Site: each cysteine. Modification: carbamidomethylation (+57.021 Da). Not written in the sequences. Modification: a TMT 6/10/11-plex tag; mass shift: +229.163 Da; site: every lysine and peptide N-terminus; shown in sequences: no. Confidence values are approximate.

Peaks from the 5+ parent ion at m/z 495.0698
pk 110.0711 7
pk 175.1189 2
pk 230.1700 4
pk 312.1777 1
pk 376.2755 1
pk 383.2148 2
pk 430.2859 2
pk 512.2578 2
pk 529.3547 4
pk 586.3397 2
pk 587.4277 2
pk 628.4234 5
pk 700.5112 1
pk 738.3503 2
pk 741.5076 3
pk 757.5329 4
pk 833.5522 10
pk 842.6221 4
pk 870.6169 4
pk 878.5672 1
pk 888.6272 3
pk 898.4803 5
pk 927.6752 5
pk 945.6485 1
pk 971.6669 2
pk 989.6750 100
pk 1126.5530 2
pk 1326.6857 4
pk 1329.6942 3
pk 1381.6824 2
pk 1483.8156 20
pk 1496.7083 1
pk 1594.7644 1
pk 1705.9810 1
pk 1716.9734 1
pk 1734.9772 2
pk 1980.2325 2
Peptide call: SIVVIHPDTGRELSPEEAHR (high, 99%)
Modified residues: only the fixed ones | Molecular formula: C104[13C]4H176N31[15N]O34 | Intensity explained: 17% | Backbone bonds with an ion: 12 of 19 | Protein match: Periplakin (PPL, O60437) | Location: 1657-1676 | Stretches of unproven order: S1-I2, T9-S14, P15-E16
Explained peaks: 110.0711 immonium H; 175.1189 y1; 230.1700 tag ion; 312.1777 y2; 383.2148 y3; 430.2859 b2; 512.2578 y4; 529.3547 b3; 628.4234 b4; 738.3503 y6; 741.5076 b5; 878.5672 b6; 1381.6824 y12; 1496.7083 y13

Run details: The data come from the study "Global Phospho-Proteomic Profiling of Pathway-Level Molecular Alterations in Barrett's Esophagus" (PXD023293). Species: Homo sapiens. Experimental condition: material: esophageal biopsy; multiplexed: Barrett's esophagus, paired adjacent normal and non-Barrett's control biopsies. Peptides were generated by digestion with trypsin. The experiment used Q Exactive HF-X as its mass spectrometer. These are deconvoluted peaks, so an ion of higher charge, the precursor included, can appear at its 1+ m/z.